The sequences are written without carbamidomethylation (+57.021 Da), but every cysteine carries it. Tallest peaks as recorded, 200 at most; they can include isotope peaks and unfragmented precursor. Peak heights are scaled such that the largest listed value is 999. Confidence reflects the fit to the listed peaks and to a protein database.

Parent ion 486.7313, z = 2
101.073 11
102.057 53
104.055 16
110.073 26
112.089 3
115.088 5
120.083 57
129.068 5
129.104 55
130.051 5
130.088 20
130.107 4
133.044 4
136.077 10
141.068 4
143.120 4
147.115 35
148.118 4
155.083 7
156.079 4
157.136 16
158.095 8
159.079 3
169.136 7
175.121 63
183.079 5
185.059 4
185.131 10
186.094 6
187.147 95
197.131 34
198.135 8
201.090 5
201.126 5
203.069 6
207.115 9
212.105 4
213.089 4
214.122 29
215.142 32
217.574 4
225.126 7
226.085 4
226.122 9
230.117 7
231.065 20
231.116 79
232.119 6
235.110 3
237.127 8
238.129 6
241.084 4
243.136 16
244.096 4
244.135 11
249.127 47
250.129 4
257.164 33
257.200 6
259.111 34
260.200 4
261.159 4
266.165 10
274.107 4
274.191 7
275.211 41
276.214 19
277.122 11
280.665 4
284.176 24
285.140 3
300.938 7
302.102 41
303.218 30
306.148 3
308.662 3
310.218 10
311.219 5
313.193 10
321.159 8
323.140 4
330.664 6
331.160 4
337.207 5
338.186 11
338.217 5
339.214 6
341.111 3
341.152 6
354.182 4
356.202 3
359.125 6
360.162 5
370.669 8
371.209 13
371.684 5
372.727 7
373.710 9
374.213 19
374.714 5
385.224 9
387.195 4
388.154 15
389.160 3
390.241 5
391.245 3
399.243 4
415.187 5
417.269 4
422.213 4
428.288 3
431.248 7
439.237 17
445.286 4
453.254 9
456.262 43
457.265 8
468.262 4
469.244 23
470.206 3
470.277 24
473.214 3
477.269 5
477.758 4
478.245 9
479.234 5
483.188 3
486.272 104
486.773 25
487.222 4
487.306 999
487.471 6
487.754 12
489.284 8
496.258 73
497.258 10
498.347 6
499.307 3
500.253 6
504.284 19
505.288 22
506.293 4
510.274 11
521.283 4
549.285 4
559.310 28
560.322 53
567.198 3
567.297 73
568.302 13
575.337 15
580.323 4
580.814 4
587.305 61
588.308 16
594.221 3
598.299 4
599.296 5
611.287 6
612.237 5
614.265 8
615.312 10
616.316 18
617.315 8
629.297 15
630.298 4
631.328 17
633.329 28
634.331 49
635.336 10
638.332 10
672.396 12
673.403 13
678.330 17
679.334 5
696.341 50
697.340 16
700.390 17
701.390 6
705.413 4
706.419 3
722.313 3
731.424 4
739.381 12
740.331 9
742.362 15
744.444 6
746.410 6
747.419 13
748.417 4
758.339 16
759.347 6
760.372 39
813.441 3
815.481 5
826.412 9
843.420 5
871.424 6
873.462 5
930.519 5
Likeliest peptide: EFEAGTYR
Confidence: confident, 99%
Could also be: none
PTMs: none | Molecular formula: C43H61N11O15 | Theoretical neutral mass: 971.4349 Da | Bonds covered: 7 of 7 | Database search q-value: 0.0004 | Protein match: DUF916 and DUF3324 domain-containing protein (RAK27_13030, A0AAW9K1H4) | Measured neutral mass: 971.448 Da
Peak annotations: y(1) (175.121); y(2) (338.186); y(3) (439.237); y(4) (496.258); y(5) (567.297); y(6) (696.341); y(7)²⁺ (422.213); b(2) (277.122); y(1)-NH3 (158.095); y(2)-NH3 (321.159); y(4)-H2O (478.245); y(4)-NH3 (479.234); y(5)-H2O (549.285); y(6)-H2O (678.330); b(2)-H2O (259.111); b(3)-H2O (388.154); a(1) (102.057); a(2) (249.127); internal AGT-H2O (212.105); internal AGT (230.117); R-NH3 immonium (112.089); F immonium (120.083); Y immonium (136.077); a(2)+i (250.129); b(3)-H2O+i (389.160); y(4)+i (497.258); y(5)+i (568.302); y(6)-H2O+i (679.334); y(6)+i (697.340)

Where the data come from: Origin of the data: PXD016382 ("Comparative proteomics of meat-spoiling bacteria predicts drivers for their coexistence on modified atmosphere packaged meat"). Experimental condition: material: bacterial cells; medium: meat simulation medium; time: exponential growth phase. Proteolysis was carried out with trypsin. Instrument and fragmentation method: Q Exactive HF-X, HCD.